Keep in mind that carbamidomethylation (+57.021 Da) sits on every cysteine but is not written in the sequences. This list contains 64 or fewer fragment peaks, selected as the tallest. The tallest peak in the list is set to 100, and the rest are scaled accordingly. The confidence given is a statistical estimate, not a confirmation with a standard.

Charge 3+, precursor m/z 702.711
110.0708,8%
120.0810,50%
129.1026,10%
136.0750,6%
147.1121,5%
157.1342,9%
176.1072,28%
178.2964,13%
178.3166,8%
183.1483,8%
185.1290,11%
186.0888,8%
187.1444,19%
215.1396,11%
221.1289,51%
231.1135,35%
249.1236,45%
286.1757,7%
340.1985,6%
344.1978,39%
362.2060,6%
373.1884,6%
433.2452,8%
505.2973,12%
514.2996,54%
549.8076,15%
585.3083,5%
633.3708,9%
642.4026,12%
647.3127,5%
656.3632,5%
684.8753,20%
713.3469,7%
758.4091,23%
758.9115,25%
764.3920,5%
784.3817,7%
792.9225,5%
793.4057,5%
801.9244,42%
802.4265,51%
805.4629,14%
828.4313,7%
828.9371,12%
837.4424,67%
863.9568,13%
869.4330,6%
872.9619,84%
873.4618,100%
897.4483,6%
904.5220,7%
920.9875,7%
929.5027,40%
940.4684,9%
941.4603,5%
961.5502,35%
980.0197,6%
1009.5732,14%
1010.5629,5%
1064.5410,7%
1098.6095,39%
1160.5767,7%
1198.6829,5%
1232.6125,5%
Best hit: FTIAASFGNVHGVYKPGNVK
Est. probability: 0.99
PTMs: none | Calculated mass: 2105.1058 Da | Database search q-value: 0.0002 | Stretches of unproven order: N9-V10, Y14-K15, P16-V19
Explained peaks: y1 147.1121, y5 514.2996, y7 805.4629, y8 904.5220, y9 961.5502, y10 1098.6095, y10 2+ 549.8076, y12 2+ 656.3632, y13 2+ 684.8753, y14 2+ 758.4091, y15 2+ 801.9244, y16 2+ 837.4424, y17 2+ 872.9619, y18 2+ 929.5027, y19 2+ 980.0197, b2 249.1236, b3 362.2060, b4 433.2452, y1-H2O 129.1026, y15-H2O 2+ 792.9225, y15-NH3 2+ 793.4057, y16-H2O 2+ 828.4313, y16-NH3 2+ 828.9371, y17-H2O 2+ 863.9568, y18-NH3 2+ 920.9875, b2-H2O 231.1135, b3-H2O 344.1978, a2 221.1289, internal IA-CO 157.1342, internal IA 185.1290, internal TI-CO 187.1444, internal TI 215.1396, internal TIA 286.1757, imm(H) 110.0708, imm(F) 120.0810, imm(Y) 136.0750, y14 2+ isotope 758.9115, y15 2+ isotope 802.4265, y17 2+ isotope 873.4618

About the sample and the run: Digestion enzyme: trypsin. The instrument in this experiment was Orbitrap Fusion Lumos; ions were fragmented by HCD.